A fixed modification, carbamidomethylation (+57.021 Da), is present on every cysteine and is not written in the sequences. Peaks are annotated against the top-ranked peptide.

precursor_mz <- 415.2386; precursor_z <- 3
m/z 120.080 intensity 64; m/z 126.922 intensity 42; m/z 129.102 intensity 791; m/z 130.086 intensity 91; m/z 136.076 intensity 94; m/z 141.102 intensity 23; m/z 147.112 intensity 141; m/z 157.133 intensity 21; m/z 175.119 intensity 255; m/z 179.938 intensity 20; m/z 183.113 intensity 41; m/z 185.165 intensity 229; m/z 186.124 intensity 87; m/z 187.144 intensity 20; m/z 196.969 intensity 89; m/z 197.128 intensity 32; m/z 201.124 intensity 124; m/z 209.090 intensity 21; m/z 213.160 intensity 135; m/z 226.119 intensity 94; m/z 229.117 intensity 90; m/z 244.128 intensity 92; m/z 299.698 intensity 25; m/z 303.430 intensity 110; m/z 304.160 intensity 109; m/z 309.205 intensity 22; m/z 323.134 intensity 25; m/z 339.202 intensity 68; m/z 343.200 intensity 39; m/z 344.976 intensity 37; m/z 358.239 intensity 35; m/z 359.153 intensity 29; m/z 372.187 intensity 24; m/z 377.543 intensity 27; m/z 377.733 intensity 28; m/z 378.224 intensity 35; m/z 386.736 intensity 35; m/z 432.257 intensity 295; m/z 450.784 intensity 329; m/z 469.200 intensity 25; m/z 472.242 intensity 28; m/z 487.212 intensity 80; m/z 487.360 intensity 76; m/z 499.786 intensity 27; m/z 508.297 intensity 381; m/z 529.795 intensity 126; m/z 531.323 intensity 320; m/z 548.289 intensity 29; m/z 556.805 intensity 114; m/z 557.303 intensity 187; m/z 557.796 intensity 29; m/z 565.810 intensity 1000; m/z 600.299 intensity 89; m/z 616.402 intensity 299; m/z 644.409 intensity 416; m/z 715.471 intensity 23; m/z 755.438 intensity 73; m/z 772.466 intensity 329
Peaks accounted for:
175.12	y1
304.16	y2
432.26	y3
531.32	y4
644.41	y5
772.47	y6
386.74	y6²⁺
450.78	y7²⁺
508.30	y8²⁺
339.20	y8³⁺
565.81	y9²⁺
377.54	y9³⁺
229.12	b2
472.24	b4
600.30	b5
755.44	y6-NH3
377.73	y6-H2O²⁺
378.22	y6-NH3²⁺
499.79	y8-NH3²⁺
556.81	y9-H2O²⁺
557.30	y9-NH3²⁺
201.12	a2
185.17	int. IV-CO
213.16	int. IV
244.13	int. DK
359.15	int. DDK
372.19	int. DKQ
487.21	int. DDKQ
Proposed sequence: IDDKQIVKER
Confidence: 0.99
Mods: none
Molecular formula: C53H94N16O18
Precursor error: +0.6 ppm
Intensity explained: 66%
Bonds covered: 9 of 9
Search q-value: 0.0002
Neutral mass: 1242.694 Da

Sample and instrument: Digest: trypsin. Fragmentation: HCD.